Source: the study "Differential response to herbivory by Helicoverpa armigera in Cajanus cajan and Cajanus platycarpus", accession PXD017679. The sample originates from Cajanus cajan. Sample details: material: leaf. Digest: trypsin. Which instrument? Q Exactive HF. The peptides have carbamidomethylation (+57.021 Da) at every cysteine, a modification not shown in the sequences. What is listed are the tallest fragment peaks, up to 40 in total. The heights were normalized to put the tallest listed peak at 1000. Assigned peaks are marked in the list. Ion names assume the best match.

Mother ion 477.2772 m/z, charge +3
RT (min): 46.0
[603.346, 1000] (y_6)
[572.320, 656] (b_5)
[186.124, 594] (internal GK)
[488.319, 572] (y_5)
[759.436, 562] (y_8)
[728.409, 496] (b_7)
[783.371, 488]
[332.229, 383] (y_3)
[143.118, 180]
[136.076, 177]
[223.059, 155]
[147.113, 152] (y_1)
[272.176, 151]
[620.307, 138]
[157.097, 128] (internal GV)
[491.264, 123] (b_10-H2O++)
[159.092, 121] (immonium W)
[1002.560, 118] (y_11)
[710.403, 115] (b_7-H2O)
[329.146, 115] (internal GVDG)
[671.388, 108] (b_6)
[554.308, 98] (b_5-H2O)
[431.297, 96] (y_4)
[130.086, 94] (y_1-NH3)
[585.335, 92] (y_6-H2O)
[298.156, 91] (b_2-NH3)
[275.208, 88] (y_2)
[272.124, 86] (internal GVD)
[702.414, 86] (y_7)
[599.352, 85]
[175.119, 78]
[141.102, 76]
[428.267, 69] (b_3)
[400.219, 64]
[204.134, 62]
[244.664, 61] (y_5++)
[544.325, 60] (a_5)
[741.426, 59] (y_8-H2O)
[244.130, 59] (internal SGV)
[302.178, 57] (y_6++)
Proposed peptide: KWISGVGVDGVGKK
Assignment confidence: secure
Also possible: none in contention
Modified residues: none | Theoretical neutral mass: 1428.8089 Da | Precursor error: +0.6 ppm | Share of listed intensity explained: 79% | Backbone bonds with an ion: 10 of 13 | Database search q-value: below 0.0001 | From protein: Ribulose bisphosphate carboxylase/oxygenase activase, chloroplastic (KK1_045173, A0A151QUI2) | Protein's organism: Cajanus cajan | Order not shown by the fragments: K1-I3, S4-G5